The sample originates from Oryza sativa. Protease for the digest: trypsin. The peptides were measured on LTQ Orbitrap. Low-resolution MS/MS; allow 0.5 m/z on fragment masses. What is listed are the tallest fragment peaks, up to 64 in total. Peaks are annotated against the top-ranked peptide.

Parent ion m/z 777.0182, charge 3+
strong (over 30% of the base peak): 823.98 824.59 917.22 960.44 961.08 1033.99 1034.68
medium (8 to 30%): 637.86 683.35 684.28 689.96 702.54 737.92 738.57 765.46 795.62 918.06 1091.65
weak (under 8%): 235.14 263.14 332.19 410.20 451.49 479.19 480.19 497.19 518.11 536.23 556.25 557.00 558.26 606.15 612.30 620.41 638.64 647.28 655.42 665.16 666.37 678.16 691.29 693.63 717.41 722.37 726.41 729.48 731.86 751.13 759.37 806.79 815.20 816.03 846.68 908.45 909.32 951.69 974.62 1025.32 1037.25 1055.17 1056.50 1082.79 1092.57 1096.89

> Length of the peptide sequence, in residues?
The peptide is 19 residues long.

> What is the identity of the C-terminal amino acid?
K, that is, lysine.

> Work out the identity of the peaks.
263.14 b2, 410.20 b3, 479.19 b4-H2O, 480.19 b4-H2O 13C, 497.19 b4, 637.86 y10(2+), 683.35 b5, 689.96 y17(3+), 702.54 y11(2+), 717.41 y6, 737.92 y12(2+), 795.62 y13(2+), 823.98 y14(2+), 917.22 y15(2+), 960.44 y16(2+), 974.62 y8, 1033.99 y17(2+), 1091.65 y18(2+)

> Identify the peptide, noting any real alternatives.
FDFSWGDAEYHQETLENLK
Reliability: 99%

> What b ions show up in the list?
b2, b3, b4 and b5.

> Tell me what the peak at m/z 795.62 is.
The ion y13(2+) gives the peak at m/z 795.62; it corresponds to the last 13 residues (DAEYHQETLENLK), charge 2+.

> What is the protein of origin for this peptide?
Pyruvate kinase 1, cytosolic (Os11g0148500, Q2RAK2), residues 59 to 77 (not unique: other genes encoding it, 3).